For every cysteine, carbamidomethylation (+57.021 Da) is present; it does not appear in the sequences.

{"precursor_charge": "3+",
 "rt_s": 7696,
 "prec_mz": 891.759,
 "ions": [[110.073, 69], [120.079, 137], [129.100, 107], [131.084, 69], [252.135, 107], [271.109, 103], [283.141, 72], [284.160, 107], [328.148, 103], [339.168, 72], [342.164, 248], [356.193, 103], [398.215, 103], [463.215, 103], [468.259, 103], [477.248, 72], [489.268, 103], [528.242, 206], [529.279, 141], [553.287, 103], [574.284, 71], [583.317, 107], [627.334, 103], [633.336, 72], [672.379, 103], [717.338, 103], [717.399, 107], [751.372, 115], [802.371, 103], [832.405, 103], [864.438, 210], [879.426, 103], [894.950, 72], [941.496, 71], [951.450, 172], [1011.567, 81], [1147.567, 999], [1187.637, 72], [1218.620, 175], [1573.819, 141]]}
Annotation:
immonium F	120.079
int(PVS)	284.160
b3+	342.164
int(VANA)	356.193
b4+	528.242
y5+	529.279
y11++	574.284
y8+	864.438
y18++	894.950
y9+	951.450
y11+	1147.567
y12+	1218.620
y16+	1573.819
ID: [Acetyl]-ADLWEDLQSVANAAPVSFTSAPGER [fairly confident]
Modified residues: acetylation on the N-terminus; Formula: C117H177N31O41; Calculated mass: 2672.2718 Da; Explained intensity: 52%; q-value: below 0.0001; Species: Cyprinus carpio; Observed mass: 2672.255 Da

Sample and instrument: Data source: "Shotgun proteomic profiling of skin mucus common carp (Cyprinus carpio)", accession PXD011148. Species sampled: Cyprinus carpio. Mucus solubilized in urea/thiourea/CHAPS lysis buffer, sonicated; 1D SDS-PAGE, silver staining, in-gel trypsin digestion; nano-LC on a 25 cm PepMap C18 column, TripleTOF 5600+ with IDA library runs and SWATH quantification. Recorded for this sample: material: skin mucus; treatment: non-exposed control; group: non-exposed control. The enzyme used for digestion was trypsin. Instrument = TripleTOF 5600.